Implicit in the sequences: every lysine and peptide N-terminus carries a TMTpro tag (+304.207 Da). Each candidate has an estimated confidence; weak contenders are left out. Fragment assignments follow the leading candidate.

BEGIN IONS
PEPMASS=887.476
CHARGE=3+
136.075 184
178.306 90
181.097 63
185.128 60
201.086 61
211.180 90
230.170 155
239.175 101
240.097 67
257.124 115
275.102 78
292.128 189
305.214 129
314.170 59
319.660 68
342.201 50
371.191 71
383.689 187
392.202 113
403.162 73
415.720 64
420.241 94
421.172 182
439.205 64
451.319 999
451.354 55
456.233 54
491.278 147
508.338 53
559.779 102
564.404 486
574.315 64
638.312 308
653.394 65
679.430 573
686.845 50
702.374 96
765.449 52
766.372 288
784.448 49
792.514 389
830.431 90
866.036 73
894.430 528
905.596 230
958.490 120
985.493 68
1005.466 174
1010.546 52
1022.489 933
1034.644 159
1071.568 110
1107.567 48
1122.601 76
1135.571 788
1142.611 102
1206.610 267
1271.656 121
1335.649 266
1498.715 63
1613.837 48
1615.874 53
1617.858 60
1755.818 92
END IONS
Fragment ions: 451.319 [y1 +K], 564.404 [y2 +I], 679.430 [y3 +D], 792.514 [y4 +L], 905.596 [y5 +L], 1034.644 [y6 +E], 420.241 [b1 +D], 491.278 [b2 +A], 638.312 [b3 +M(+15.99)], 766.372 [b4 +Q], 894.430 [b5 +Q], 1022.489 [b6 +Q], 1135.571 [b7 +L], 1206.610 [b8 +A], 1335.649 [b9 +E], 1498.715 [b10 +Y], 1755.818 [b12 +QE], 574.315 [b3-64], 702.374 [b4-64], 830.431 [b5-64], 958.490 [b6-64], 1005.466 [b6-17], 1071.568 [b7-64], 1142.611 [b8-64], 1271.656 [b9-64], 185.128 [LA internal], 201.086 [AE internal], 257.124 [QQ internal], 292.128 [YQ internal], 314.170 [LAE internal], 342.201 [LLD internal], 371.191 [QEL internal], 403.162 [EYQ-18 internal], 421.172 [EYQ internal], 136.075 [Imm-Y], 305.214 [intact tag]
Proposed peptide: DAM(+15.99)QQQLAEYQELLDIK
Probability correct: 0.99
Modifications: oxidation on M3
Formula: C104[13C]14H192N24[15N]4O38S
Cleavages seen: 16 of 16
Protein: Lamin-B2 (Lmnb2, P21619)
Taxon: Mus musculus
Precursor neutral mass: 2659.406 Da
Residues whose order the peaks leave open: none

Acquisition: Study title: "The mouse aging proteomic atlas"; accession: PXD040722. The sample was prepared from Mus musculus. Experimental condition: strain: C57BL/6J; genotype: wild type; mixed in run: ages 6, 15, 24 and 30 months. Peptides were generated by digestion with trypsin. Instrument for these spectra: Orbitrap Fusion Lumos.